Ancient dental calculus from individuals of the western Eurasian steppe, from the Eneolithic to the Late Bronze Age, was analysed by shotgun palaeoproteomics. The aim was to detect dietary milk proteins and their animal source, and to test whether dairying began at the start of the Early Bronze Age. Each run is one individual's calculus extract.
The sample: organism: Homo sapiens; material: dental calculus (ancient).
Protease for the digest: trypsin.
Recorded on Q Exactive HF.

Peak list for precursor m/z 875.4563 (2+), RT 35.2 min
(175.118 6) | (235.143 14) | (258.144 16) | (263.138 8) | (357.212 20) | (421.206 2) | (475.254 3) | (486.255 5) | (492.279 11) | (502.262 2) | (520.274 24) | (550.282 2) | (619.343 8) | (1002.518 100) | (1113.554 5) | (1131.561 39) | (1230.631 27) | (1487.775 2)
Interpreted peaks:
  550.282 y5
  1002.518 y10
  1131.561 y11 +E
  1230.631 y12 +V
  1487.775 y15 +SGL
  263.138 b2 +VY
  520.274 b5 +SGL
  619.343 b6 +V
  1113.554 y11-18
  502.262 b5-18
  235.143 a2
  492.279 a5
  258.144 internal-SGL
  357.212 internal-SGLV
  421.206 internal-YSGL
Candidate: VYSGLVEPGAQVTNSTK
Match confidence: fairly high, 90%
Modified residues: none; Formula: C76H124N20O27; Mass error: +2.0 ppm; Matched intensity: 95%; Bond coverage: 5 of 16; Order not shown by the fragments: V1-Y2, S3-L5, P8-V12, T13-K17